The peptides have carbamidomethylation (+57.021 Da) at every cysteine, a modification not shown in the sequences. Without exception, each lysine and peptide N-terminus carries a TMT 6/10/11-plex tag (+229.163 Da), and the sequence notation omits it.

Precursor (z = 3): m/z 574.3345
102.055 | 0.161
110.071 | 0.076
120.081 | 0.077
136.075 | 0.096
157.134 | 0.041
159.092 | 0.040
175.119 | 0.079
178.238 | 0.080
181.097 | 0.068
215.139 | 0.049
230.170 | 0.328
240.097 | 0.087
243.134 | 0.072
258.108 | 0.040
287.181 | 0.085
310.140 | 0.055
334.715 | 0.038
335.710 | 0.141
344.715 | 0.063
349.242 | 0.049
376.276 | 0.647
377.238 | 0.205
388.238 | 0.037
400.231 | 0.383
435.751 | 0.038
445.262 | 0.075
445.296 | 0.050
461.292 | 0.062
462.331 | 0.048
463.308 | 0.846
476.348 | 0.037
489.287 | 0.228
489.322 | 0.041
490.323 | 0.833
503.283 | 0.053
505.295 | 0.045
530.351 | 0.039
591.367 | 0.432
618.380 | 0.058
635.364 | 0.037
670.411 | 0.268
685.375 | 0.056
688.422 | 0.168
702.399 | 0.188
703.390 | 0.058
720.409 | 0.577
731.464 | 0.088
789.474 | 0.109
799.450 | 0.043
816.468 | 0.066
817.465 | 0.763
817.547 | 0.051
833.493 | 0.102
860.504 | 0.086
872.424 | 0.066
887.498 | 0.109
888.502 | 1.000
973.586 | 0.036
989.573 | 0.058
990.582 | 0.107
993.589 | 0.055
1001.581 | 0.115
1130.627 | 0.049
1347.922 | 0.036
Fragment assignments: 376.276 y1 | 463.308 y2 | 591.367 y3 | 720.409 y4 | 833.493 y5 | 377.238 b1 | 490.323 b2 | 688.422 b4 | 817.465 b5 | 888.502 b6 | 1001.581 b7 | 1130.627 b8 | 445.296 y2-H2O | 287.181 y3-H2O^2+ | 702.399 y4-H2O | 816.468 y5-NH3 | 887.498 y6-NH3 | 670.411 b4-H2O | 799.450 b5-H2O | 349.242 a1 | 462.331 a2 | 789.474 a5 | 860.504 a6 | 973.586 a7 | 215.139 IE-CO internal | 240.097 EQ-H2O internal | 243.134 IE internal | 258.108 EQ internal | 102.055 imm. E | 120.081 imm. F | 230.170 whole tag
First choice: FIPTEAIEQSK 99%
Molecular formula: C73[13C]8H131N15[15N]2O23; Calculated monoisotopic mass: 1719.9813 Da; Error: +0.2 ppm; Matched intensity: 76%; Backbone bonds with an ion: 9 of 10; From protein: Complement component C9 (C9, A0ABI8A5A3); Protein positions: 243-253; Residues whose order the peaks leave open: P3-T4

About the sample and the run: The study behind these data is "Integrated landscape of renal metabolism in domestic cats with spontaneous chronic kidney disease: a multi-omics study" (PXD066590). The sample was sourced from Felis catus. The sample: material: kidney medulla. Peptides were produced with trypsin as the protease. The instrument in this experiment was Orbitrap Fusion Lumos.